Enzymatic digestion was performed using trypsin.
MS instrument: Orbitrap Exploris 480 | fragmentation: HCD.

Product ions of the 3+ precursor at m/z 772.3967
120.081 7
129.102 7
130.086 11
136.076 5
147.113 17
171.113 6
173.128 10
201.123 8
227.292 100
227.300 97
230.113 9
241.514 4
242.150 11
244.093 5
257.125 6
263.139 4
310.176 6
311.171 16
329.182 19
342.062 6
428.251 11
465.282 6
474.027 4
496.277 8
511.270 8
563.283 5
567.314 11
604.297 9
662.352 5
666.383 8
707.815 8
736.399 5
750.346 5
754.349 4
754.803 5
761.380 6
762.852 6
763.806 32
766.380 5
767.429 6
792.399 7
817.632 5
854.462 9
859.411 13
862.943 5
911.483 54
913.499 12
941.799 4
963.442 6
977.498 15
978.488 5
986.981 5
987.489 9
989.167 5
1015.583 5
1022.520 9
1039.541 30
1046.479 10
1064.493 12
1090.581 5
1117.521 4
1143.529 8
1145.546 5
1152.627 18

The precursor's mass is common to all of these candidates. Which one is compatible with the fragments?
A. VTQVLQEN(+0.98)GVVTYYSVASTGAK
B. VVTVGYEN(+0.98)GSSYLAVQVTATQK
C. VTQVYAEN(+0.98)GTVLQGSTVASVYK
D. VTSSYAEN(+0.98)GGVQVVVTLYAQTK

C
Matching b and y ions: 4 for A, 1 for B, 17 for C and 2 for D.

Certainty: good
Identified fragments: y1 at 147.11 | y2 at 310.18 | y4 at 496.28 | y5 at 567.31 | y6 at 666.38 | y7 at 767.43 | y8 at 854.46 | y9 at 911.48 | y10 at 1039.54 | y11 at 1152.63 | y17++ at 862.94 | b2 at 201.12 | b3 at 329.18 | b4 at 428.25 | b6 at 662.35 | b9 at 963.44 | b10 at 1064.49 | y1-H2O at 129.10 | y1-NH3 at 130.09 | y10-NH3 at 1022.52 | y10-H2O++ at 511.27 | b3-H2O at 311.17 | b10-H2O at 1046.48 | b11-H2O at 1145.55 | a2 at 173.13 | internal VA at 171.11 | internal TQ at 230.11 | internal LQ at 242.15 | internal VY at 263.14 | imm(Y) at 136.08